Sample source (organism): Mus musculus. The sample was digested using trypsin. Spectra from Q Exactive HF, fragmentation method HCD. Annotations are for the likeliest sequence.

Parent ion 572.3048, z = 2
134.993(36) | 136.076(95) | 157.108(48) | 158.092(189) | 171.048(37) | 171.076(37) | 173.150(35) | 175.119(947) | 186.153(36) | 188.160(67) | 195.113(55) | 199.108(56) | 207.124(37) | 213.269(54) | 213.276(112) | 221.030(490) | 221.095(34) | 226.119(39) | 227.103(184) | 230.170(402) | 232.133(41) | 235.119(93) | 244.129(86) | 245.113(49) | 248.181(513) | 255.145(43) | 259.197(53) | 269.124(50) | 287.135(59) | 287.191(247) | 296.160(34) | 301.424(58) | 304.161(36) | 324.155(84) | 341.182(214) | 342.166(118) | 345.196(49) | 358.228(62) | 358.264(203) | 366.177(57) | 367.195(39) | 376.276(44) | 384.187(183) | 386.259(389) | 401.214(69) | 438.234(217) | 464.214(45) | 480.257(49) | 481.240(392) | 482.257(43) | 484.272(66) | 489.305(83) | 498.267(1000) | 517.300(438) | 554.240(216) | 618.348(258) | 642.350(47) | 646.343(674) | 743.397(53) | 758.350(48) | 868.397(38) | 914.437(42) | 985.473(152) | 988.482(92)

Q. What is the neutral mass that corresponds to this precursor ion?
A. In daltons, 1142.595, from (m/z − 1.00728) × 2.

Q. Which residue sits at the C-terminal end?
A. That is arginine (R).

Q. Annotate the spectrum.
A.
157.108	y1-H2O
158.092	y1-NH3
175.119	y1
195.113	int. PP
199.108	int. EP-CO
227.103	int. EP
230.170	cleaved tag
259.197	a1
287.135	y2-NH3
287.191	b1
304.161	y2
324.155	int. EPP
358.264	a2
384.187	y3-NH3
386.259	b2
401.214	y3
480.257	y4-H2O
481.240	y4-NH3
489.305	a3
498.267	y4
517.300	b3
618.348	a4
646.343	b4
743.397	b5
758.350	y6

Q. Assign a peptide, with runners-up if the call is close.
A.
* (tmt)-GVMEPPER 99%

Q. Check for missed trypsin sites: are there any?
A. Missed sites: 0.

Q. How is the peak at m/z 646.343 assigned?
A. m/z 646.343 corresponds to b4, i.e. the first 4 residues (GVME), charge 1+.

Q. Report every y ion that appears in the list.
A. y1, y2, y3, y4 and y6.